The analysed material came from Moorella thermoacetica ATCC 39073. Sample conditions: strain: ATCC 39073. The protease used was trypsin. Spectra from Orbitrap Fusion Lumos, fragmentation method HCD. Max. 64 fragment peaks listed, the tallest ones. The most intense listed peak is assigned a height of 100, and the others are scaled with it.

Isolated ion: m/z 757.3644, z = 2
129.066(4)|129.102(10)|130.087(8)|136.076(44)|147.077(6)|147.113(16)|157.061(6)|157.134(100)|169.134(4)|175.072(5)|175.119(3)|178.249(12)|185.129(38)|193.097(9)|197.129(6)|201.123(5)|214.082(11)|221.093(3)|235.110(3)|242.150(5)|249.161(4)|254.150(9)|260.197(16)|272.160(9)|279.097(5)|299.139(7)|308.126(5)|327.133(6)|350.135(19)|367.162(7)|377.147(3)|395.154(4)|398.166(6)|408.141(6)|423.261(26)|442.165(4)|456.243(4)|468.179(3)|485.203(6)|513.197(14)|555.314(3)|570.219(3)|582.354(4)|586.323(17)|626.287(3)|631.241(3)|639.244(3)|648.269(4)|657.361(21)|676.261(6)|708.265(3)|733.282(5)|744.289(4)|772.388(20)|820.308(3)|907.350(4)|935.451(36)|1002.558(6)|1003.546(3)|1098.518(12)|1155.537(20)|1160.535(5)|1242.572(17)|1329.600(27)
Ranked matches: {"ALSSGYYDAYYLK": "99%"}
PTMs: none; Chemical formula: C72H100N14O22; Error: +0.4 ppm; Intensity explained: 79%; Backbone bonds with an ion: 11 of 12; Observed mass: 1512.714 Da; Cleavage: one end was not made by the enzyme
What each peak is: [(147.113, "y(1)"), (260.197, "y(2)"), (423.261, "y(3)"), (586.323, "y(4)"), (657.361, "y(5)"), (772.388, "y(6)"), (935.451, "y(7)"), (1098.518, "y(8)"), (1155.537, "y(9)"), (1242.572, "y(10)"), (1329.600, "y(11)"), (185.129, "b(2)"), (272.160, "b(3)"), (129.102, "y(1)-H2O"), (130.087, "y(1)-NH3"), (254.150, "b(3)-H2O"), (157.134, "a(2)"), (147.077, "internal SS-CO"), (157.061, "internal SS-H2O"), (175.072, "internal SS"), (193.097, "internal GY-CO"), (201.123, "internal LS"), (221.093, "internal GY"), (235.110, "internal AY"), (279.097, "internal YD"), (299.139, "internal YY-CO"), (308.126, "internal SGY"), (327.133, "internal YY"), (350.135, "internal YDA"), (395.154, "internal SSGY"), (442.165, "internal YYD"), (513.197, "internal YYDA"), (136.076, "immonium Y")]